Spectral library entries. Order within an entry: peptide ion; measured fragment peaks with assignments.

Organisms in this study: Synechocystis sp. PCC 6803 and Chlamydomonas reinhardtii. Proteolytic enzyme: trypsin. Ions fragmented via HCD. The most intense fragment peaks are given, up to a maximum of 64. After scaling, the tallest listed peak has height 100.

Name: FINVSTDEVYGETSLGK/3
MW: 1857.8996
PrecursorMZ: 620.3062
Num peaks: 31
120.080 20 imm. F
125.925 9
136.075 98 imm. Y
139.183 8
154.788 9
163.647 8
178.512 9
186.123 23 y2-H2O
204.134 15 y2
226.268 83
226.285 45
233.165 33 a2
233.194 8
261.160 9 b2
304.882 8
317.218 13 y3
375.201 26 b3
424.738 9
446.275 9 a4
474.270 14 b4
479.357 8
505.297 23 y5
554.258 9
630.410 9
634.343 12 y6
673.350 16 y7-H2O
691.358 100 y7
854.423 67 y8
906.421 11 b8
1607.177 12
1876.247 11
Confidence: 99%

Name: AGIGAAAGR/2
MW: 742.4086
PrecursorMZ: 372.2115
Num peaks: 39
129.066 6 b2
143.118 10 int. GI-CO
155.081 1
158.092 3 y1-NH3
171.113 4 int. GI
175.118 5 y1
185.509 1
200.103 4 int. GAA
204.896 1
215.114 2 y2-NH3
226.275 13
228.133 2 int. GIG
232.140 2 y2
242.149 2 b3
243.145 2
250.759 1
257.124 2
271.177 1 a4
286.151 3 y3-NH3
299.171 2 b4
302.954 1
303.177 7 y3
303.211 1
327.687 2
328.161 1
339.177 1
342.215 2
357.188 1 y4-NH3
363.206 3 parent-H2O^2
374.214 17 y4
431.236 2
445.251 16 y5
485.245 3 y6-NH3
502.272 100 y6
530.304 2
615.355 4 y7
631.350 2
645.350 3
672.376 5 y8
Confidence: 99%